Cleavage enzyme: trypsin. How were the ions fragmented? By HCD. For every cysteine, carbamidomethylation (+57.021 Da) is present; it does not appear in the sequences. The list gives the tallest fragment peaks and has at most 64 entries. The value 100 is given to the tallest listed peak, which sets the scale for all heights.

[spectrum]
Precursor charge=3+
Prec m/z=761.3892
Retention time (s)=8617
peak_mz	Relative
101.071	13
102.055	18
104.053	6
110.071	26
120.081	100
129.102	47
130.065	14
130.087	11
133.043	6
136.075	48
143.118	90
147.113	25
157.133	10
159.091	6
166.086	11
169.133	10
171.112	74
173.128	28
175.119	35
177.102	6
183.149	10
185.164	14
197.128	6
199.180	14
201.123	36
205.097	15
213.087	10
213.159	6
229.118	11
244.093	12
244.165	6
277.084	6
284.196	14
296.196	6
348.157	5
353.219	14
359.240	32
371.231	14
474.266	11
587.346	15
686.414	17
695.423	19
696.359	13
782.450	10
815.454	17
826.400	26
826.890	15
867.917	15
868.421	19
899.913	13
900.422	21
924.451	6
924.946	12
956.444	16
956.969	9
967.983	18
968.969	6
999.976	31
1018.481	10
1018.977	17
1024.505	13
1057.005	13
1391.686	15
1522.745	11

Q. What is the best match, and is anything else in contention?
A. AVISLM[+15.9949]EMGFDEKEVIDALR
Confidence: confident

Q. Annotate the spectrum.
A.
y1+ 175.119
y3+ 359.240
y4+ 474.266
y5+ 587.346
y6+ 686.414
y7+ 815.454
y12++ 696.359
y13+ 1522.745
y14++ 826.400
y15++ 899.913
y16++ 956.444
y17++ 999.976
b2+ 171.112
b3+ 284.196
b4+ 371.231
y15-CH4SO++ 867.917
y17-CH4SO++ 967.983
b4-H2O+ 353.219
a2+ 143.118
internal-IS-CO 173.128
internal-GF-CO 177.102
internal-VI-CO 185.164
internal-IS 201.123
internal-GF 205.097
internal-VI 213.159
internal-EV 229.118
internal-M[+15.9949]E 277.084
internal-SLM[+15.9949] 348.157
immonium E 102.055
immonium M 104.053
immonium F 120.081
y15-CH4SO++ isotope 868.421
y15++ isotope 900.422

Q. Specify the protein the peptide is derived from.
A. Ubiquitin-associated domain-containing protein 1 (UBAC1, Q9BSL1), residues 293 to 312.